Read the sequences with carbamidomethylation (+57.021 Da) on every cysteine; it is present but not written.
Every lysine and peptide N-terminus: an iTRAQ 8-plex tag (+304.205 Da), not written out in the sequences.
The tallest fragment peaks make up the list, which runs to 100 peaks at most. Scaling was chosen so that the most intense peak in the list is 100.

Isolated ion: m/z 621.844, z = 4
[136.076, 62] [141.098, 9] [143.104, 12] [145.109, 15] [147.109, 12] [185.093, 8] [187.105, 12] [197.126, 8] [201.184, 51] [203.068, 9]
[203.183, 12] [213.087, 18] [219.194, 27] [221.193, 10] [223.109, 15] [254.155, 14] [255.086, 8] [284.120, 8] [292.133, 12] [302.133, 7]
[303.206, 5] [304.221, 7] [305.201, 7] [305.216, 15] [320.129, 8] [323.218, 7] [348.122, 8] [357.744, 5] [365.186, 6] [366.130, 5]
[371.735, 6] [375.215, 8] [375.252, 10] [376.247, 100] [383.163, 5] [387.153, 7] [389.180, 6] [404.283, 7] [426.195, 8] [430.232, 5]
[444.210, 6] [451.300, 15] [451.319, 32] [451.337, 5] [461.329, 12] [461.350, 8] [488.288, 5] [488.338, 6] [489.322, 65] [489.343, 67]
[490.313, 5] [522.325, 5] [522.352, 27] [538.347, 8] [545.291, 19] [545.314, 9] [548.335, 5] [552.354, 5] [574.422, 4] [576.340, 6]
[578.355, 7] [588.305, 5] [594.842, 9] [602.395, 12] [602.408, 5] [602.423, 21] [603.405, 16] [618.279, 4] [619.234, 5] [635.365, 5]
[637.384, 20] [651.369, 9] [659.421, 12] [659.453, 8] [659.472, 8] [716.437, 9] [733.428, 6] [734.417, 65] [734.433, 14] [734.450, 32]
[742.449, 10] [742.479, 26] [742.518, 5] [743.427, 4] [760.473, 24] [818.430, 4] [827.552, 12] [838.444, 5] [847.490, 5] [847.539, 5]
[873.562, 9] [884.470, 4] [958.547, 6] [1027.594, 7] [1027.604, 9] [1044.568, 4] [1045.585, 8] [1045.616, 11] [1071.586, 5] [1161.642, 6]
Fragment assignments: 136.08 is Imm-Y; 302.13 is int(VDS); 366.13 is int(DSY); 376.25 is b1; 451.32 is y1; 488.29 is y6^2; 489.34 is b2; 522.35 is y2; 574.42 is a3; 602.42 is b3; 637.38 is y3; 659.45 is b4; 716.44 is y4-18; 734.43 is y4; 742.48 is b5-18; 760.47 is b5; 873.56 is b6; 958.55 is y6-17; 1027.60 is b8-18; 1045.62 is b8
Potential peptides:
#1 AIIGTIGDVDSYQLPDAK | 0.99
Modified residues: only the fixed ones; Elemental formula: C97[13C]14H182N26[15N]2O35; Explained intensity: 35%; Backbone bonds with an ion: 12 of 17; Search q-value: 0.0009

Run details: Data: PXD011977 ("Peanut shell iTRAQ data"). The sample is from Arachis hypogaea. Recorded for this sample: run type: fraction series; material: shell; extract: high-pH reversed-phase peptide fraction; itraq channels: mixed treatment conditions. The proteins underwent trypsin digestion. The experiment used TripleTOF 5600 as its mass spectrometer.